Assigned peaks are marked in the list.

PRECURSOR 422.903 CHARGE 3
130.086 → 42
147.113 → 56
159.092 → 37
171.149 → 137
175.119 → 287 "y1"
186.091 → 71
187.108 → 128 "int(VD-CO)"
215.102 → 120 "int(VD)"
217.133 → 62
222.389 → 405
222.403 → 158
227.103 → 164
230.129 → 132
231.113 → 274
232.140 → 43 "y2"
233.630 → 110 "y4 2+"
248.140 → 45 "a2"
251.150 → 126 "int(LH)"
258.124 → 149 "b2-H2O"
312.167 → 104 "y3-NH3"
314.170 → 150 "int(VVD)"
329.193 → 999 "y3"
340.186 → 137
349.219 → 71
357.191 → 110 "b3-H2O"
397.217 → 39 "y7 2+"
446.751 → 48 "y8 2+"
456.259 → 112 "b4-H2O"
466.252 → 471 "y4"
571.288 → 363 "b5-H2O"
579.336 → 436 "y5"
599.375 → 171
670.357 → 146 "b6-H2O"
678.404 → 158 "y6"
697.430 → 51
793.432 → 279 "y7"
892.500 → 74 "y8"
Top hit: QFVVDVLHPGR
Reliability: firm
Order taken from the database: Q1-V3

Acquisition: The material is from Cajanus cajan. Experimental condition: material: leaf. For digestion, trypsin was used. What were the spectra measured on? Q Exactive HF.